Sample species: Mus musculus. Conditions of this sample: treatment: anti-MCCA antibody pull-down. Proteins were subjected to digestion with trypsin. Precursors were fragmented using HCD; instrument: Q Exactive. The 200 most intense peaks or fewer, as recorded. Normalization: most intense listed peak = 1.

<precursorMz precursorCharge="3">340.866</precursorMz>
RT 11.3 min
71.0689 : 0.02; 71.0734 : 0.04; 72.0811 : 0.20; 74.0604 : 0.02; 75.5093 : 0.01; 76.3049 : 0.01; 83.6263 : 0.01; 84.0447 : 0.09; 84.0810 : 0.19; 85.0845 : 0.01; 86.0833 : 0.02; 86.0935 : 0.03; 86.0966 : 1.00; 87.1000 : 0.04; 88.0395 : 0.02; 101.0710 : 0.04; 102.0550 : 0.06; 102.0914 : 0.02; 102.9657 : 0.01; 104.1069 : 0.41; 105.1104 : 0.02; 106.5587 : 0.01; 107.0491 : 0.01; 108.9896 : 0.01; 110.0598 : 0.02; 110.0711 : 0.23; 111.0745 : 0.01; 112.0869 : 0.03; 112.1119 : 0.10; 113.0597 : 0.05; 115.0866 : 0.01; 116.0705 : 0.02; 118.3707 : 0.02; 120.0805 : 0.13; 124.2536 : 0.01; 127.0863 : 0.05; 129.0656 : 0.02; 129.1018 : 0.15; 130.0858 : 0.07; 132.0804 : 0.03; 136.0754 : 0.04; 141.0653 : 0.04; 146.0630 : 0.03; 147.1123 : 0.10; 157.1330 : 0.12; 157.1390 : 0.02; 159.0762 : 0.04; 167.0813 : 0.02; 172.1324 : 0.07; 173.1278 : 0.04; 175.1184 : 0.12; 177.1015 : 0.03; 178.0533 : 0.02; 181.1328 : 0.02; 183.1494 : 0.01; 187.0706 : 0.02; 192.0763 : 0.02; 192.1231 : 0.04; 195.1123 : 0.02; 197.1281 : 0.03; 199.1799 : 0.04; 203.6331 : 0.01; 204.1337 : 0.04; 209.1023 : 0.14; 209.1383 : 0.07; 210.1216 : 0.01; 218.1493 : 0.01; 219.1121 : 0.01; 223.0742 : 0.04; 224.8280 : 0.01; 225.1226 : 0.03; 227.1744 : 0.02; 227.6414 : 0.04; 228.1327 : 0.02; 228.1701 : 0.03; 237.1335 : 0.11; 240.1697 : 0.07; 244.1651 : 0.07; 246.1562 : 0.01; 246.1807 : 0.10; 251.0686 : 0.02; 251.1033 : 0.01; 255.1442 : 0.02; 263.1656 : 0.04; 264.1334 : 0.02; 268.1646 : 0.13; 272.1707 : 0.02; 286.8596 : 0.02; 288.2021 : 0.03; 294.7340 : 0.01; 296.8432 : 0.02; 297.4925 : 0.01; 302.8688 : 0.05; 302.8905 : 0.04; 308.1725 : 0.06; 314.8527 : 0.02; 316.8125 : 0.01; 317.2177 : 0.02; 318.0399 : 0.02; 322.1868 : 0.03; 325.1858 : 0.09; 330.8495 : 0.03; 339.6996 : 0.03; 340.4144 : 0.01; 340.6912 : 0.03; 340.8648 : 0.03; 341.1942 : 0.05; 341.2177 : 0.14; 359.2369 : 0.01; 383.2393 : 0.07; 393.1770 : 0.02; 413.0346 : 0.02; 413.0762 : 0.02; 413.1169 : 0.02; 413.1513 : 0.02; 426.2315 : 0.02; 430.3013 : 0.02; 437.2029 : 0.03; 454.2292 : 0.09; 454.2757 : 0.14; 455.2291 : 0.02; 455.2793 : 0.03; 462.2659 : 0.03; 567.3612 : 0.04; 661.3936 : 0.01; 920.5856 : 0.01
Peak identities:
m/z 147.1123: y1 +K
m/z 74.0604: y1(2+)
m/z 246.1807: y2 +V
m/z 383.2393: y3 +H
m/z 192.1231: y3(2+)
m/z 454.2757: y4 +A
m/z 227.6414: y4(2+)
m/z 567.3612: y5 +I
m/z 268.1646: b2 +(+26)-LQ
m/z 325.1858: b3 +G
m/z 454.2292: b4 +E
m/z 129.1018: y1-H2O
m/z 130.0858: y1-NH3
m/z 228.1701: y2-H2O
m/z 437.2029: b4-NH3
m/z 112.1119: a1
m/z 240.1697: a2
m/z 426.2315: a4
m/z 340.8648: precursor(3+)
m/z 159.0762: int. GE-CO
m/z 187.0706: int. GE
m/z 209.1023: int. AH
m/z 209.1383: int. HV-CO
m/z 237.1335: int. HV
m/z 308.1725: int. AHV
m/z 322.1868: int. IAH
m/z 72.0811: Imm-V
m/z 84.0447: Imm-E-H2O
m/z 84.0810: Imm-K-NH3
m/z 86.0966: Imm-L/I
m/z 101.0710: Imm-Q
m/z 102.0550: Imm-E
m/z 110.0711: Imm-H
m/z 85.0845: Imm-K-NH3 M+1
m/z 87.1000: Imm-L/I M+1
m/z 111.0745: Imm-H M+1
m/z 455.2291: b4 M+1
m/z 455.2793: y4 M+1
What it could be:
#1 (+26)-LQGEIAHVK [90%]
Matched intensity: 57% | Bond coverage: 7 of 8 | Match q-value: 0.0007 | Source protein: Keratin, type II cytoskeletal 2 epidermal (KRT2, P35908) | Organism: Homo sapiens | Precursor neutral mass: 1019.576 Da | Stretches of unproven order: L1-Q2